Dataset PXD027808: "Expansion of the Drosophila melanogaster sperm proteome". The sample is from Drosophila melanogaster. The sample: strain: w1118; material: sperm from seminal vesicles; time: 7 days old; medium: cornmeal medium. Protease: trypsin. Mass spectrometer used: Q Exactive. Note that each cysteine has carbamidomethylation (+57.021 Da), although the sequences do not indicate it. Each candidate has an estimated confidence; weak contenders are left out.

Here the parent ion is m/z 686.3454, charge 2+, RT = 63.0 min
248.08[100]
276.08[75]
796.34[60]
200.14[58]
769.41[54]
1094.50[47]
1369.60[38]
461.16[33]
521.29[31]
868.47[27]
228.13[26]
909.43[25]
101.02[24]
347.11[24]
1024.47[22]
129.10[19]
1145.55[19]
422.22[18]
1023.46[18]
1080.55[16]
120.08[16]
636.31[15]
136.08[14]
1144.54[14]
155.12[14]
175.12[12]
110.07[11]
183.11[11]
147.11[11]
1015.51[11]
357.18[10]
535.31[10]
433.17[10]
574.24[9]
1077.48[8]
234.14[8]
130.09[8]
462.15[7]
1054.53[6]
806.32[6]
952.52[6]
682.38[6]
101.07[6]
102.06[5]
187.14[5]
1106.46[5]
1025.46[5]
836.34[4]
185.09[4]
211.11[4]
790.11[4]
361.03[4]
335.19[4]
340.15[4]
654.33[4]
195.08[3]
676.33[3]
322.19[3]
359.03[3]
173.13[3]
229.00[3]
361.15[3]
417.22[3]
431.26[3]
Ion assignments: E immonium (102.06); F immonium (120.08); y1-18 (129.10); y1-17 (130.09); y1 (147.11); a2 (200.14); b2-17 (211.11); b2 (228.13); y2 (234.14); y3 (335.19); b3-17 (340.15); b3 (357.18); y4 (422.22); y5 (535.31); y6 (682.38); y7 (769.41); y8 (868.47); y9 (1015.51); y10-64 (1080.55); y10 (1144.54); y10 13C (1145.55)
ID: NLEM[+15.9949]VSFLSTSK - 99%
PTMs: oxidation on M4
Elemental formula: C59H98N14O21S
Calculated monoisotopic mass: 1370.6752 Da
Mass error: +0.8 ppm
Intensity explained: 33%
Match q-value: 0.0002
Taxon: Drosophila melanogaster
Precursor neutral mass: 1370.676 Da
Order not shown by the fragments: N1-L2